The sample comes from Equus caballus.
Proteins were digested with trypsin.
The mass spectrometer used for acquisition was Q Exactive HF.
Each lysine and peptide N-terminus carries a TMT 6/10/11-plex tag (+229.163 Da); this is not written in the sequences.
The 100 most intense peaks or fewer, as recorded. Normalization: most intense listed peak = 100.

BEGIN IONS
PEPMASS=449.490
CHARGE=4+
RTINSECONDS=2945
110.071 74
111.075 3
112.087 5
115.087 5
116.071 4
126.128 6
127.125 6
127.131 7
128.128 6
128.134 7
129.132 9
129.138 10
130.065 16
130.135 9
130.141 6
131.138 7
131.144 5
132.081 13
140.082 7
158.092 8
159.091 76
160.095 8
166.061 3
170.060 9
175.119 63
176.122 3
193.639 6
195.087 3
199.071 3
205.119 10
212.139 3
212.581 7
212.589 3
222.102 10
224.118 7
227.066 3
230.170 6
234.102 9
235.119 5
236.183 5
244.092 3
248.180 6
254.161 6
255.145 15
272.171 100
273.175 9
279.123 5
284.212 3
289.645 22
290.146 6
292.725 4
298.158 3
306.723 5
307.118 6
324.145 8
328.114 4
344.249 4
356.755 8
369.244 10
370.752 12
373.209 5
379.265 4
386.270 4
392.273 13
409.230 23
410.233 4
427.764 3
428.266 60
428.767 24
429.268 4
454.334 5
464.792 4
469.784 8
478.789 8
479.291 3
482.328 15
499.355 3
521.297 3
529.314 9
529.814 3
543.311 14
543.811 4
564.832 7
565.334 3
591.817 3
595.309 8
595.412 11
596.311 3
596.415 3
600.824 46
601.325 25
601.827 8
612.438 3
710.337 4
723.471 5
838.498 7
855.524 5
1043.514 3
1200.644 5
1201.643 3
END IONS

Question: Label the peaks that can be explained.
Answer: 175.119 y1 | 272.171 y2 | 409.230 y3 | 205.119 y3++ | 595.309 y4 | 298.158 y4++ | 710.337 y5 | 386.270 b1 | 193.639 b1++ | 499.355 b2 | 612.438 b3 | 306.723 b3++ | 370.752 b4++ | 855.524 b5 | 428.266 b5++ | 478.789 b6++ | 543.311 b7++ | 1200.644 b8 | 600.824 b8++ | 158.092 y1-NH3 | 254.161 y2-H2O | 255.145 y2-NH3 | 289.645 y4-NH3++ | 482.328 b2-NH3 | 595.412 b3-NH3 | 723.471 b4-NH3 | 838.498 b5-NH3 | 469.784 b6-H2O++ | 591.817 b8-H2O++ | 235.119 HP internal | 244.092 QD internal | 324.145 WH internal | 110.071 H immonium | 112.087 R-NH3 immonium | 159.091 W immonium | 230.170 whole tag | 126.128 reporter ion | 127.125 reporter ion | 127.131 reporter ion | 128.128 reporter ion | 128.134 reporter ion | 129.132 reporter ion | 129.138 reporter ion | 130.135 reporter ion | 130.141 reporter ion | 131.138 reporter ion | 131.144 reporter ion | 111.075 H immonium iso1 | 160.095 W immonium iso1 | 176.122 y1 iso1 | 273.175 y2 iso1 | 290.146 y4-NH3++ iso1 | 410.233 y3 iso1 | 428.767 b5++ iso1 | 429.268 b5++ iso2 | 479.291 b6++ iso1 | 543.811 b7++ iso1 | 596.311 y4 iso1 | 596.415 b3-NH3 iso1 | 601.325 b8++ iso1 | 601.827 b8++ iso2 | 1201.643 b8 iso1

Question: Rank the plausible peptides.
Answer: RLIQDTEDWHPR
Posterior probability: 99%

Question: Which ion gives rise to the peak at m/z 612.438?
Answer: mz=612.438; ion=b3; description=the first 3 residues (RLI), charge 1+

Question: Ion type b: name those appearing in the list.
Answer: b1, b2, b3, b4, b5, b6, b7 and b8.

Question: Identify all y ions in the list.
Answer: y1, y2, y3, y4 and y5.

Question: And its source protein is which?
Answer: PDZ and LIM domain 5 (PDLIM5, A0A5F5PHG7), residues 160 to 171.